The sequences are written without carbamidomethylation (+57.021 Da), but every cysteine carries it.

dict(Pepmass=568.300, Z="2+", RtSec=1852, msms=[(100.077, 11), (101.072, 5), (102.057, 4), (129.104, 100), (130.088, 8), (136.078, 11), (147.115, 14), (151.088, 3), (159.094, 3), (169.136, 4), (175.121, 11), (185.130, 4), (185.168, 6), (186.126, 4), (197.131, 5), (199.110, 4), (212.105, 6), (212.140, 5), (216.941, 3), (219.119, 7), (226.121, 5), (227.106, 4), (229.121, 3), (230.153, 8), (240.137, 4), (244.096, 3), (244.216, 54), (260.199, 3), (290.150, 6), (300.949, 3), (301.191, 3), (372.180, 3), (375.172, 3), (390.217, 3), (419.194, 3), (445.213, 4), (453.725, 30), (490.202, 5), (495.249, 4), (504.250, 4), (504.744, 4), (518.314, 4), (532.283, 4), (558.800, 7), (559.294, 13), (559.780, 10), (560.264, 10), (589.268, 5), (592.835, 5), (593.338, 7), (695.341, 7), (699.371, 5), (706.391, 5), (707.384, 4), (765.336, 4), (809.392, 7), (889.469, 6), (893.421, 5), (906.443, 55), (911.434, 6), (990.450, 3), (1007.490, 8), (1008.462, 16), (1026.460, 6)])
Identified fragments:
* 175.121 = y1
* 290.150 = y2
* 419.194 = y3
* 532.283 = y4
* 695.341 = y5
* 809.392 = y6
* 906.443 = y7
* 453.725 = y7(2+)
* 1007.490 = y8
* 504.250 = y8(2+)
* 230.153 = b2
* 445.213 = y7-17(2+)
* 495.249 = y8-18(2+)
* 212.140 = b2-18
* 559.294 = precursor-18(2+)
* 559.780 = precursor-17(2+)
* 375.172 = internal PNY
* 102.057 = Imm-E
* 136.078 = Imm-Y
Proposed peptide: KTPNYLEDR (confidence 0.99)
Mods: none | Molecular formula: C49H78N14O17 | Intensity explained: 34% | Bonds covered: 8 of 8 | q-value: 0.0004 | Precursor neutral mass: 1134.585 Da | Order not fixed by the main ion series: none

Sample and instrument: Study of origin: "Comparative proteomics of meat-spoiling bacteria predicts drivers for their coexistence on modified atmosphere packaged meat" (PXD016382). Recorded for this sample: material: bacterial cells; medium: meat simulation medium; time: exponential growth phase. Digest: trypsin. Fragmentation by HCD; spectra measured on Q Exactive HF-X.